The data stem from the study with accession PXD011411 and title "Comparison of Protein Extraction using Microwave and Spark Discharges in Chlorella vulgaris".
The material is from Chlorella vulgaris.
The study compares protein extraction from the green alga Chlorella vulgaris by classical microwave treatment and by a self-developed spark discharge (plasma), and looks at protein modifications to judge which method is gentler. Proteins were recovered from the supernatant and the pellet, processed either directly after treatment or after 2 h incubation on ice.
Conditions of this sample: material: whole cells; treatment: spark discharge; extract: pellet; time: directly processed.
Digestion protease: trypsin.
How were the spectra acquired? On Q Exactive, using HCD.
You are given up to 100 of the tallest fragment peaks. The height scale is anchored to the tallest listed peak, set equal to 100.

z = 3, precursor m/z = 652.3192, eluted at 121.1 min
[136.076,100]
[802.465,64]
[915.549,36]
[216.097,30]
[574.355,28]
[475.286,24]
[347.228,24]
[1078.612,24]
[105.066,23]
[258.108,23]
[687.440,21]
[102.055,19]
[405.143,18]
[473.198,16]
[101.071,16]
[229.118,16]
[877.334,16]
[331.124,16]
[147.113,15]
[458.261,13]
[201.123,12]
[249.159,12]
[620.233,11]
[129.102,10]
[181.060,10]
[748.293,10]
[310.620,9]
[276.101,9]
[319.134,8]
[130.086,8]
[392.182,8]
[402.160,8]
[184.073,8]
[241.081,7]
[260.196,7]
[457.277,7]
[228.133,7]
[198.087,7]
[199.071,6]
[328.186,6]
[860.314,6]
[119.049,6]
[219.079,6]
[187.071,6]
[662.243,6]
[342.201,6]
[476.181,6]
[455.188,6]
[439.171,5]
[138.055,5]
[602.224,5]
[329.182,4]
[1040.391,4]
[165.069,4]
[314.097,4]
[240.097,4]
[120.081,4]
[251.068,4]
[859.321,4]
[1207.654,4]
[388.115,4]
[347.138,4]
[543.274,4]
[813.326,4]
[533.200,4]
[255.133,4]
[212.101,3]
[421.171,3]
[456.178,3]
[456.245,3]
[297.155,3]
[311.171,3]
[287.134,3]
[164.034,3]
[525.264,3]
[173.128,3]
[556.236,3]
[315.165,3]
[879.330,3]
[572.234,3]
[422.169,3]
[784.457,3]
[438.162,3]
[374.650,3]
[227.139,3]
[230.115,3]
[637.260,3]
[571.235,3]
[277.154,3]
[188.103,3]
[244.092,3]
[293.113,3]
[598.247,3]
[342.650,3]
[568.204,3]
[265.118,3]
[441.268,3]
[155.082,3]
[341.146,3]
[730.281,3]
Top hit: SQDAAM[Oxidation]QEYIDLVQSLK
Conf.: very strong
Modifications: oxidation on M6; Chemical formula: C83H135N21O31S; Calculated monoisotopic mass: 1953.9354 Da; Explained intensity: 82%; Bond coverage: 15 of 16; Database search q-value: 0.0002; Protein: ACB domain-containing protein (D9Q98_006846, A0A9D4YU83); Protein positions: 67-83; Species: Chlorella vulgaris; Precursor neutral mass: 1953.936 Da; Order not shown by the fragments: S1-Q2
Explained peaks: imm Q (101.07) | imm E (102.06) | y1-H2O (129.10) | y1-NH3 (130.09) | imm Y (136.08) | y1 (147.11) | internal SL-CO (173.13) | internal DA (187.07) | a2 (188.10) | b2-H2O (198.09) | b2-NH3 (199.07) | internal SL (201.12) | b2 (216.10) | internal AM[Oxidation] (219.08) | internal VQ (228.13) | internal ID (229.12) | internal QE-CO (230.12) | internal QE-H2O (240.10) | internal QD (244.09) | internal YI-CO (249.16) | internal QE (258.11) | y2 (260.20) | internal EY-CO (265.12) | internal M[Oxidation]Q (276.10) | internal YI (277.15) | internal EY (293.11) | internal VQS-H2O (297.16) | internal QSL-H2O (311.17) | b3-NH3 (314.10) | internal VQS (315.17) | internal DLV (328.19) | internal QSL (329.18) | b3 (331.12) | internal IDL (342.20) | internal AM[Oxidation]Q (347.14) | y3 (347.23) | internal YID (392.18) | b4 (402.16) | internal M[Oxidation]QE (405.14) | internal QEY (421.17) | internal IDLV (441.27) | b5-H2O (455.19) | internal DLVQ (456.25) | y4-H2O (457.28) | y4-NH3 (458.26) | b5 (473.20) | y4 (475.29) | internal AM[Oxidation]QE (476.18) | b6-CH4SO (556.24) | internal M[Oxidation]QEY (568.20) | y5 (574.36) | b6-H2O (602.22) | b6 (620.23) | y6 (687.44) | b7-H2O (730.28) | b7 (748.29) | y7-H2O (784.46) | y7 (802.47) | b8-H2O (859.32) | b8-NH3 (860.31) | b8 (877.33) | y8 (915.55) | b9 (1040.39) | y9 (1078.61) | y10 (1207.65)